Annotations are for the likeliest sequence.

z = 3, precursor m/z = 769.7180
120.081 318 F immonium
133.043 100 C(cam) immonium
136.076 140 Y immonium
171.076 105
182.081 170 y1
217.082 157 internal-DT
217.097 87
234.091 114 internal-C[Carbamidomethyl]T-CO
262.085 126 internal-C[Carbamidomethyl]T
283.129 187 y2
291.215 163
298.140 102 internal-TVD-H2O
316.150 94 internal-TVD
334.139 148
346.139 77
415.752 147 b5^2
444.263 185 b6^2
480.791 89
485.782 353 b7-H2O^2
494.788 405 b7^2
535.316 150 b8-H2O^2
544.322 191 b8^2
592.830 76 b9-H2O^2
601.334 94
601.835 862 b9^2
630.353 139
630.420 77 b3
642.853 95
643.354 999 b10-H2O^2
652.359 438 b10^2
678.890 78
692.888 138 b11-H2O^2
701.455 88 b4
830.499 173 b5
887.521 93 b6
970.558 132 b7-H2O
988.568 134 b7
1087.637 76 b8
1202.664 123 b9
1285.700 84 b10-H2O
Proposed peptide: [iTRAQ4plex]-K[iTRAQ4plex]VNAEGTVDTVFSEVC[Carbamidomethyl]TY
Estimated probability: 99%
Mods: an iTRAQ 4-plex tag on the N-terminus, an iTRAQ 4-plex tag on K1 and carbamidomethylation on C16; Monoisotopic mass: 2306.1344 Da; Precursor mass error: -1.0 ppm; Matched intensity: 86%; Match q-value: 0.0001; Protein match: Adenylate kinase isoenzyme 1 (Ak1, Q9R0Y5); Species: Mus musculus; Measured neutral mass: 2306.132 Da; Residues whose order the peaks leave open: K1-N3, V11-C16

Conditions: Biological source: Mus musculus. Sample conditions: material: sperm; itraq mix: Cmtm4 knockout and wild type. Digestion protease: trypsin. Spectra from Q Exactive.